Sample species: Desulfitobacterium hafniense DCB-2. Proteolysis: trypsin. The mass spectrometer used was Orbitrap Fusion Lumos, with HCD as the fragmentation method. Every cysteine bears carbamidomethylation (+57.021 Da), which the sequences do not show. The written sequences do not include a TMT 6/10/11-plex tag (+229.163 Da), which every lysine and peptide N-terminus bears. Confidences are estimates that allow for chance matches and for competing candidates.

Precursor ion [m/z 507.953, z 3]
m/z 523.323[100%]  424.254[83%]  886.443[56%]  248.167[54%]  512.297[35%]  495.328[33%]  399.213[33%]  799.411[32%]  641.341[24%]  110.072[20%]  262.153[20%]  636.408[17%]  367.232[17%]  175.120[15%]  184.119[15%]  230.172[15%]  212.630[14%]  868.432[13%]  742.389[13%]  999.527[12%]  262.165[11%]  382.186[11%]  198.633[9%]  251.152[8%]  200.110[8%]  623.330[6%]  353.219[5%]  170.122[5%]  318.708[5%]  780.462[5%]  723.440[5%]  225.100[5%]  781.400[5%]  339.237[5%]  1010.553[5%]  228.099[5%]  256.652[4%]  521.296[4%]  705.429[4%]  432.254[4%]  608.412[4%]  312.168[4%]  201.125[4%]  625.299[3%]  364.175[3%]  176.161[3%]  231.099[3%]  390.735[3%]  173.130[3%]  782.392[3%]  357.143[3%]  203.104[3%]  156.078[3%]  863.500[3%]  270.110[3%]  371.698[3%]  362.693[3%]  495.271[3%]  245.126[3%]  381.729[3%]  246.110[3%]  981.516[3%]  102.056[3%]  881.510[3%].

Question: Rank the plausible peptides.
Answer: {"HGVLSGTELHSR": "confident, 99%"}

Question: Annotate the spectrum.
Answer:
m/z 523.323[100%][b3]  424.254[83%][b2]  886.443[56%][y8]  248.167[54%][unassigned]  512.297[35%][y4]  495.328[33%][a3]  399.213[33%][y3]  799.411[32%][y7]  641.341[24%][y5]  110.072[20%][H immonium]  262.153[20%][y2]  636.408[17%][b4]  367.232[17%][b1]  175.120[15%][y1]  184.119[15%][b1++]  230.172[15%][tag ion]  212.630[14%][b2++]  868.432[13%][y8-H2O]  742.389[13%][y6]  999.527[12%][y9]  262.165[11%][b3++]  382.186[11%][y3-NH3]  198.633[9%][unassigned]  251.152[8%][LH internal]  200.110[8%][y3++]  623.330[6%][y5-H2O]  353.219[5%][b5-H2O++]  170.122[5%][unassigned]  318.708[5%][b4++]  780.462[5%][b6]  723.440[5%][b5]  225.100[5%][HS internal]  781.400[5%][y7-H2O]  339.237[5%][a1]  1010.553[5%][b8]  228.099[5%][SGT-H2O internal]  256.652[4%][y4++]  521.296[4%][unassigned]  705.429[4%][b5-H2O]  432.254[4%][b7-H2O++]  608.412[4%][a4]  312.168[4%][y5-H2O++]  201.125[4%][LS internal]  625.299[3%][unassigned]  364.175[3%][unassigned]  176.161[3%][unassigned]  231.099[3%][TE internal]  390.735[3%][b6++]  173.130[3%][LS-CO internal]  782.392[3%][y7-NH3]  357.143[3%][unassigned]  203.104[3%][TE-CO internal]  156.078[3%][unassigned]  863.500[3%][b7-H2O]  270.110[3%][unassigned]  371.698[3%][y6++]  362.693[3%][y6-H2O++]  495.271[3%][y4-NH3]  245.126[3%][y2-NH3]  381.729[3%][b6-H2O++]  246.110[3%][SGT internal]  981.516[3%][y9-H2O]  102.056[3%][E immonium]  881.510[3%][b7].